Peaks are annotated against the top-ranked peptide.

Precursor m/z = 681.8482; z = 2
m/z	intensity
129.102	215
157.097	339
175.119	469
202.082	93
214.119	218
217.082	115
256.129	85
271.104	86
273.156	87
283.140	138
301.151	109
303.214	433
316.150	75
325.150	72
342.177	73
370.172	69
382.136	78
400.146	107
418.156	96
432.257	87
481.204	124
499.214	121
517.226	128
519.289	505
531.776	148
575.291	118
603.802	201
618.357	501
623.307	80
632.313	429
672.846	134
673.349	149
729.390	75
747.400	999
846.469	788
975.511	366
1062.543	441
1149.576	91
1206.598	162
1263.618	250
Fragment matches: 175.119 -> y1 +R, 303.214 -> y2 +K, 432.257 -> y3 +E, 519.289 -> y4 +S, 618.357 -> y5 +V, 747.400 -> y6 +E, 846.469 -> y7 +V, 975.511 -> y8 +E, 1062.543 -> y9 +S, 531.776 -> y9(2+), 1149.576 -> y10 +S, 575.291 -> y10(2+), 1206.598 -> y11 +G, 603.802 -> y11(2+), 1263.618 -> y12 +G, 632.313 -> y12(2+), 157.097 -> b2 +VG, 214.119 -> b3 +G, 301.151 -> b4 +S, 517.226 -> b6 +SE, 729.390 -> y6-18, 623.307 -> y12-18(2+), 283.140 -> b4-18, 370.172 -> b5-18, 499.214 -> b6-18, 129.102 -> a2, 273.156 -> a4, 672.846 -> precursor-18(2+), 202.082 -> int(GGS), 217.082 -> int(SE), 316.150 -> int(SEV), 673.349 -> precursor-18(2+)+i
Peptide matches: {"VGGSSEVEVSEKR": "99%"}
Calculated mass: 1361.6787 Da
Intensity explained: 92%
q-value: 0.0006
Order taken from the database: none

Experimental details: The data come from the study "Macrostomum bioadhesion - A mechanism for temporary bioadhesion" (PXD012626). This one is from Macrostomum lignano. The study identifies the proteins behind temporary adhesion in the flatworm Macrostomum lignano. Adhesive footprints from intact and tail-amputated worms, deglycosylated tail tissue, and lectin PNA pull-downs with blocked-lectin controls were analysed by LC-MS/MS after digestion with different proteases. Conditions of this sample: strain: DV1. Proteins were proteolysed with trypsin. Acquired on Q Exactive with HCD.